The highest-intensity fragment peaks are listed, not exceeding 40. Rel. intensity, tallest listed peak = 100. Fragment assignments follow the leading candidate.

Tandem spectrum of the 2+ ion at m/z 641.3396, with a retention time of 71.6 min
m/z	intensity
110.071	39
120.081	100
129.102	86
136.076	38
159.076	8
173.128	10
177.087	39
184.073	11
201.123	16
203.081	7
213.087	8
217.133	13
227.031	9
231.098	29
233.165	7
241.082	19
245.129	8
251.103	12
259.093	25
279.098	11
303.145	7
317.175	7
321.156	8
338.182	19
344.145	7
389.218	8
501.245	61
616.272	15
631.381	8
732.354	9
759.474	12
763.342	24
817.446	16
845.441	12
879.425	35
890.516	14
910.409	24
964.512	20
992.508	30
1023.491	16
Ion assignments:
177.087	y_2 +SA
245.129	b_2 +FP
879.425	b_7
992.508	b_8 +I
159.076	y_2-H2O
217.133	a_2
964.512	a_8
344.145	int(IDD)
389.218	int(PYK)
732.354	int(PYKIDD)
120.081	F immonium
136.076	Y immonium
Top candidate: FPYKIDDILSA (confidence 0.90)
Mods: none
Elemental formula: C61H92N12O18
Theoretical neutral mass: 1280.6653 Da
Error: -0.5 ppm
Matched intensity: 37%
Bonds covered: 4 of 10
Species: Homo sapiens

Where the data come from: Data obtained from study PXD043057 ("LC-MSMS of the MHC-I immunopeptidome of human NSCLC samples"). The sample was obtained from Homo sapiens. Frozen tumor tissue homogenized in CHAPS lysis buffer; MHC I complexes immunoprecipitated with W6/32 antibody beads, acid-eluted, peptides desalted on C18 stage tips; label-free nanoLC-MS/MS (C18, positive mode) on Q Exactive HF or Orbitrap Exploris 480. Keep in mind that nobody digested this sample with a protease before measuring it.